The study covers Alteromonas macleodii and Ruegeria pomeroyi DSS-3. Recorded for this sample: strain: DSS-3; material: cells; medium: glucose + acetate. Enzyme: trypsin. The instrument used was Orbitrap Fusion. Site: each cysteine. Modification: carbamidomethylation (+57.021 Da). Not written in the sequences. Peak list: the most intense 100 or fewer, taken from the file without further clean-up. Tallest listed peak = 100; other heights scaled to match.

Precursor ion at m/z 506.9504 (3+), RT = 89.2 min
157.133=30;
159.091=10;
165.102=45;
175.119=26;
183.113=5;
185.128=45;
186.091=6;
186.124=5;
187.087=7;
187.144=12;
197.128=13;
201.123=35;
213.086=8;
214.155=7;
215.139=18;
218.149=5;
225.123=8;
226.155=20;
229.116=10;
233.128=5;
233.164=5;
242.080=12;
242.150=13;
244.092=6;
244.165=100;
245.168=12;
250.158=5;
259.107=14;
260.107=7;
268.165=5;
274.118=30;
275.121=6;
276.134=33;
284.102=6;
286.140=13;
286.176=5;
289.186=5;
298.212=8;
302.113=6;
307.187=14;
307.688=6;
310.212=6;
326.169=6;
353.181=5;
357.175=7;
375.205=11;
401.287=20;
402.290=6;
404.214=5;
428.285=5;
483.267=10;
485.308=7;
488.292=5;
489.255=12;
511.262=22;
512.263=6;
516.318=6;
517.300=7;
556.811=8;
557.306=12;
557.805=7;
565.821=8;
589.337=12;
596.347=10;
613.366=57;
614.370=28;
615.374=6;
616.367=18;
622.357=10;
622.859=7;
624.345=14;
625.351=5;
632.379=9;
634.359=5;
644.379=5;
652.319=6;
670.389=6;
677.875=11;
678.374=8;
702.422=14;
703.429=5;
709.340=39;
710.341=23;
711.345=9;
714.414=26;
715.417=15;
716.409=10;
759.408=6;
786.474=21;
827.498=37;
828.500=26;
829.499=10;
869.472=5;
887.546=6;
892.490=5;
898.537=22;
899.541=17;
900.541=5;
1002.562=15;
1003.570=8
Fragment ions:
244.17,y_2
276.13,b_2
226.16,y_2-H2O
1002.56,y_9
702.42,y_6
259.11,b_2-NH3
589.34,y_5
245.17,y_2 iso1
557.31,y_10-NH3++
375.21,y_3
622.36,y_11++
556.81,y_10-H2O++
1003.57,y_9 iso1
557.81,y_10-NH3++ iso1
357.18,internal-LQD
622.86,y_11++ iso1
703.43,y_6 iso1
488.29,y_4
Sequence: FQLQDGKLTLMPK (0.99)
Mods: none
Monoisotopic mass: 1517.8276 Da
Error: +1.2 ppm
Matched intensity: 22%
Bond coverage: 7 of 12
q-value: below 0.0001
From protein: ABC transporter, ATP-binding/permease protein (SPO1995, Q5LRX6)
Residues: 541-553
Taxon: Ruegeria pomeroyi
Stretches of unproven order: F1-Q2, L3-Q4, D5-K7, P12-K13
Another precursor seems to contribute: RPQELPYFGPLAK [z=3] - y_2 218.15, y_4 428.29, y_5 485.31, b_4 511.26, b_5 624.35, y_6 632.38, y_8 892.49